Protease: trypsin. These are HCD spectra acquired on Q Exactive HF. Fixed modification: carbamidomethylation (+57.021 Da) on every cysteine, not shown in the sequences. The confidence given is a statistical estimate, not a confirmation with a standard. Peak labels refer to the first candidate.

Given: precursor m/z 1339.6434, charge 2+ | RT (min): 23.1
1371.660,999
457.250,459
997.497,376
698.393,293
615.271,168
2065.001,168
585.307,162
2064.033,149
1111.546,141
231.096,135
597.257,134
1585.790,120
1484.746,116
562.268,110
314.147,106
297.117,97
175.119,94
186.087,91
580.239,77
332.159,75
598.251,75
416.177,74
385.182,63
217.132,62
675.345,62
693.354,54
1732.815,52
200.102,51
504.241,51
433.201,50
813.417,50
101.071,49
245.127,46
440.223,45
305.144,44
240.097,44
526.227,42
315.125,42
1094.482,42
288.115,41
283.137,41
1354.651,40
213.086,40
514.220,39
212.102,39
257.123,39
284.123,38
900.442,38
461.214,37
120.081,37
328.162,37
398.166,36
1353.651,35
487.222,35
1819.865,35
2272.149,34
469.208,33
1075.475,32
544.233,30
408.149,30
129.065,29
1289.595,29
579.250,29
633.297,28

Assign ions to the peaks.
- 175.119: y1
- 457.250: y4
- 585.307: y5
- 698.393: y6
- 813.417: y7
- 900.442: y8
- 997.497: y9
- 1111.546: y10
- 1371.660: y12
- 1484.746: y13
- 1585.790: y14
- 2064.033: y18
- 231.096: b2
- 288.115: b3
- 416.177: b4
- 544.233: b5
- 615.271: b6
- 440.223: y4-NH3
- 1353.651: y12-H2O
- 213.086: b2-H2O
- 398.166: b4-H2O
- 526.227: b5-H2O
- 597.257: b6-H2O
- 598.251: b6-NH3
- 1075.475: b10-H2O
- 1289.595: b12-H2O
- 186.087: int(GQ)
- 200.102: int(QA)
- 212.102: int(NP)
- 217.132: int(PF-CO)
- 245.127: int(PF)
- 257.123: int(QQ)
- 283.137: int(PNA)
- 314.147: int(GQQ)
- 328.162: int(QQA)
- 332.159: int(PFS)
- 385.182: int(GQQA)
- 693.354: int(PFSFTL)
- 101.071: Imm-Q
- 120.081: Imm-F
- 1354.651: y12-H2O M+1

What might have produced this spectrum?
1. TEGQQAPFSFTLPYNPSDIQPNAR (prob. 0.99)